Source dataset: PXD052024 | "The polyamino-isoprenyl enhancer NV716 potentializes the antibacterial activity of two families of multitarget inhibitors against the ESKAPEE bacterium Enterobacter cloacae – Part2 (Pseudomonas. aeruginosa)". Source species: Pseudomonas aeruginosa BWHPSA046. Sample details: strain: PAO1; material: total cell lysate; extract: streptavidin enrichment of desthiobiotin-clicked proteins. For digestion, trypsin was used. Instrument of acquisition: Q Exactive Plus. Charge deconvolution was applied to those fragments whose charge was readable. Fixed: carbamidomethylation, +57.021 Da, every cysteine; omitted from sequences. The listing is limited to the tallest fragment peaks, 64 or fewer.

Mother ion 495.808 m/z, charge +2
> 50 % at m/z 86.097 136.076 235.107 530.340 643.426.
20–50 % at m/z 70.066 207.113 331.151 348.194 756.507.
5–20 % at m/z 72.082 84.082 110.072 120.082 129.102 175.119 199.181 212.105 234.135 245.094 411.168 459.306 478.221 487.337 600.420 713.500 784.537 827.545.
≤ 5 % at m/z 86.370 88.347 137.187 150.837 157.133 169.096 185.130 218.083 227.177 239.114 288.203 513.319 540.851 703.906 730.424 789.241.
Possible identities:
1. YALLAK(+43.01)LR | probable
PTMs: carbamylation on K6 | Cleavages seen: 7 of 7 | Source protein: Glycine--tRNA ligase beta subunit (glyS, Q9I7B8) | Residues: 664-671 | Organism: Pseudomonas aeruginosa | Order not shown by the fragments: none
Fragment ions: 175.119 [y1+ +R], 288.203 [y2+ +L], 459.306 [y3+ +K(+43.01)], 530.340 [y4+ +A], 643.426 [y5+ +L], 756.507 [y6+ +L], 827.545 [y7+ +A], 235.107 [b2+ +YA], 348.194 [b3+ +L], 513.319 [y4-NH3+], 207.113 [a2+], 157.133 [int. AL-CO], 185.130 [int. AL], 199.181 [int. LL-CO], 227.177 [int. LL], 86.097 [immonium L/I], 136.076 [immonium Y]